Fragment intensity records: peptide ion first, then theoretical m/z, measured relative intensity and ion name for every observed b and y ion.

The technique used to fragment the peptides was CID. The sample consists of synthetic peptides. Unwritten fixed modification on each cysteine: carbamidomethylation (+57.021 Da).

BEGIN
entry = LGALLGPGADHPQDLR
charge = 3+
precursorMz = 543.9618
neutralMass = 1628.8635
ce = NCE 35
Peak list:
171.113  1 [b2]
175.119  1 [y1]
202.119  1 [y3^2]
242.150  5 [b3]
288.203  10 [y2]
314.674  1 [y5^2]
355.234  10 [b4]
383.204  1 [y6^2]
403.230  1 [y3]
440.717  8 [y7^2]
468.318  20 [b5]
476.236  1 [y8^2]
501.772  1 [b11^2]
504.746  1 [y9^2]
525.340  6 [b6]
550.298  1 [b12^2]
553.273  12 [y10^2]
581.784  100 [y11^2]
622.392  1 [b7]
628.341  1 [y5]
638.326  51 [y12^2]
679.414  1 [b8]
694.868  10 [y13^2]
728.383  1 [b15^2]
730.386  5 [y14^2]
750.451  1 [b9]
758.897  6 [y15^2]
765.400  1 [y6]
865.478  1 [b10]
880.427  1 [y7]
951.464  1 [y8]
1002.537  1 [b11]
1008.486  1 [y9]
1105.538  1 [y10]
1162.560  1 [y11]
END

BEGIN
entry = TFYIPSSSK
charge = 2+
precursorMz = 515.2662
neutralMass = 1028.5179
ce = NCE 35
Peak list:
204.608  1 [y4^2]
234.145  1 [y2]
249.123  27 [b2]
321.177  1 [y3]
391.208  1 [y7^2]
408.209  1 [y4]
412.187  16 [b3]
464.742  1 [y8^2]
505.262  25 [y5]
525.271  4 [b4]
618.346  14 [y6]
622.324  1 [b5]
709.356  1 [b6]
781.409  100 [y7]
796.388  1 [b7]
883.420  1 [b8]
928.477  1 [y8]
END

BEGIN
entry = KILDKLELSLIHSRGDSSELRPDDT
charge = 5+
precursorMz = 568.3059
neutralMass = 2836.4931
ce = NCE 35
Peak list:
178.139  1 [b3^2]
200.136  1 [b5^3]
235.092  3 [y2]
242.186  2 [b2]
302.140  1 [y5^2]
318.539  1 [b8^3]
347.550  4 [b9^3]
350.119  9 [y3]
355.270  3 [b3]
356.242  3 [b6^2]
358.682  2 [y6^2]
385.245  2 [b10^3]
420.763  4 [b7^2]
422.939  1 [b11^3]
423.204  1 [y7^2]
447.172  29 [y4]
468.626  9 [b12^3]
470.297  10 [b4]
477.305  8 [b8^2]
497.636  4 [b13^3]
520.821  12 [b9^2]
524.573  41 [y14^3]
562.268  4 [y15^3]
568.677  1 [b15^3]
577.363  11 [b10^2]
596.260  3 [y11^2]
603.273  22 [y5]
607.019  24 [b16^3]
628.973  7 [y17^3]
633.905  6 [b11^2]
636.030  8 [b17^3]
665.041  29 [b18^3]
666.668  25 [y18^3]
674.310  100 [y12^2]
702.435  38 [b12^2]
708.055  75 [b19^3]
711.476  3 [b6]
716.357  29 [y6]
717.826  91 [y13^2]
745.750  6 [b20^3]
745.951  6 [b13^2]
747.377  6 [y20^3]
786.356  18 [y14^2]
790.075  1 [y21^3]
797.783  2 [b21^3]
828.417  8 [y22^3]
840.519  5 [b7]
842.898  2 [y15^2]
845.400  9 [y7]
852.512  1 [b15^2]
866.112  1 [y23^3]
868.477  2 [b23^3]
899.440  1 [y16^2]
910.025  2 [b16^2]
932.432  1 [y8]
942.956  1 [y17^2]
953.541  1 [b17^2]
953.603  1 [b8]
997.057  1 [b18^2]
999.498  1 [y18^2]
1019.464  7 [y9]
1040.635  1 [b9]
1061.579  2 [b19^2]
1064.019  1 [y19^2]
1120.561  1 [y20^2]
1134.491  1 [y10]
1153.719  1 [b10]
1184.609  1 [y21^2]
1196.171  1 [b21^2]
1266.803  1 [b11]
1403.862  1 [b12]
END

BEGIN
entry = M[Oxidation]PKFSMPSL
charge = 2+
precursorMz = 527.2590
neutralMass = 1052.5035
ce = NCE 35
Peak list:
219.134  8 [y2]
245.095  7 [b2]
304.149  1 [b5^2]
316.187  80 [y3]
369.669  2 [b6^2]
373.190  2 [b3]
405.215  4 [y7^2]
418.196  26 [b7^2]
447.227  23 [y4]
461.712  90 [b8^2]
520.259  3 [b4]
534.259  1 [y5]
607.291  6 [b5]
681.328  3 [y6]
738.331  100 [b6]
809.423  8 [y7]
835.384  1 [b7]
906.475  2 [y8]
922.416  13 [b8]
END